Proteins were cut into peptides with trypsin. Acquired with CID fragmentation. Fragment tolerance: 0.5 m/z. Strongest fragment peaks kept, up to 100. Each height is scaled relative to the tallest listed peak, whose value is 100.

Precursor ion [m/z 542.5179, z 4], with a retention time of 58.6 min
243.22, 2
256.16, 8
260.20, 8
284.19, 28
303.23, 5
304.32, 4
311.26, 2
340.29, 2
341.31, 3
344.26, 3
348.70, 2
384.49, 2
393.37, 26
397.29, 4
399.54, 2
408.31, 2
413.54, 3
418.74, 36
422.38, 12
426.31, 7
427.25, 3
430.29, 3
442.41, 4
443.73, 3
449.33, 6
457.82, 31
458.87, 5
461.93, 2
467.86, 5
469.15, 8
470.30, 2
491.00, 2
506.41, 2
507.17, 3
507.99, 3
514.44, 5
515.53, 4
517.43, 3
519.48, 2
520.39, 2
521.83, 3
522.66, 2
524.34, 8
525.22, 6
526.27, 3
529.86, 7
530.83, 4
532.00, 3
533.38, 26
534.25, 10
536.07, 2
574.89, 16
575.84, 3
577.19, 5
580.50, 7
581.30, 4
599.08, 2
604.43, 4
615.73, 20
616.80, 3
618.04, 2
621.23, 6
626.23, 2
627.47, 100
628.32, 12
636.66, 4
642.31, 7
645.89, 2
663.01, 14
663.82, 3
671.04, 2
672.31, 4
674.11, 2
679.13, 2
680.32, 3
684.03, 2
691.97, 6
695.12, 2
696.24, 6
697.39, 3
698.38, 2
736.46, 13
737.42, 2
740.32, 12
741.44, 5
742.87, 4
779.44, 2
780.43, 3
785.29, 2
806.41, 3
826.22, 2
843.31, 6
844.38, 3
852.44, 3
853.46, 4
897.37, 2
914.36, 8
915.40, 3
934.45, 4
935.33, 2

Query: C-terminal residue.
K, that is, lysine.

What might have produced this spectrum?
LENPNQFAPQGADPHEFKK (99%)

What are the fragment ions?
243.22 b2, 393.37 y6(2+), 418.74 y11(3+), 422.38 y3, 457.82 b8(2+), 533.38 y4-18, 534.25 y4-18+i, 627.47 y11(2+), 663.01 y12(2+), 696.24 b6, 697.39 b6+i, 736.46 y13(2+), 740.32 b14(2+), 843.31 b7, 844.38 b7+i, 914.36 b8, 915.40 b8+i

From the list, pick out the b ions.
b2, b6, b7, b8 and b14.

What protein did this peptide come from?
Class II aldolase/adducin N-terminal domain-containing protein (A0A8W8IMS4), residues 470 to 488; number of other genes with the same peptide: 1.

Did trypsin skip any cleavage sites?
Yes; the enzyme missed 1, after K18.

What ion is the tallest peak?
What appears at m/z 627.47 is y11(2+), namely the last 11 residues (PQGADPHEFKK), charge 2+.